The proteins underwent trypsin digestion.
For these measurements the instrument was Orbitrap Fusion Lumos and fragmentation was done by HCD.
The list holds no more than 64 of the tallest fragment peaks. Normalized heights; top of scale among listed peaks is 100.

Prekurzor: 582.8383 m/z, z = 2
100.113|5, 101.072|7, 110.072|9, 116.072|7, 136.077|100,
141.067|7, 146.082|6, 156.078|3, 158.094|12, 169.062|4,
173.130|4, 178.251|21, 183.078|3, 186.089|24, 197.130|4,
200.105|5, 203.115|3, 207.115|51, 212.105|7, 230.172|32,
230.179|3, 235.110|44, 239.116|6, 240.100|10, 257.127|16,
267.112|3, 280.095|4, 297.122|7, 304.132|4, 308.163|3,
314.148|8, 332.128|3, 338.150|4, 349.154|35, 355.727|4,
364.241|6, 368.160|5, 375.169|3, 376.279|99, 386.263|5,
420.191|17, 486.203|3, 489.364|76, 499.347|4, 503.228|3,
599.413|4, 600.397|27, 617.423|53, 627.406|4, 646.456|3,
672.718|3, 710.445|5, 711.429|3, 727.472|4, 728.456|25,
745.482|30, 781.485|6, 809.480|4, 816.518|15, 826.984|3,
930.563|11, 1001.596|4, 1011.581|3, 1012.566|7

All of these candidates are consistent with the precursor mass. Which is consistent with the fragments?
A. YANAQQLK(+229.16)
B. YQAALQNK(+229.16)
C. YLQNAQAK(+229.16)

A = YANAQQLK(+229.16). In terms of matched b and y ions, the counts are 10 for A, 2 for B and 2 for C.

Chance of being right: 99%
Marked peaks:
101.072  immonium Q
136.077  immonium Y
158.094  int(AN-CO)
186.089  int(AN)
200.105  int(AQ)
207.115  a2
230.172  tag ion
235.110  b2
257.127  int(QQ)
314.148  int(NAQ)
332.128  b3-NH3
349.154  b3
376.279  y1
420.191  b4
489.364  y2
599.413  y3-H2O
600.397  y3-NH3
617.423  y3
727.472  y4-H2O
728.456  y4-NH3
745.482  y4
816.518  y5
930.563  y6
1001.596  y7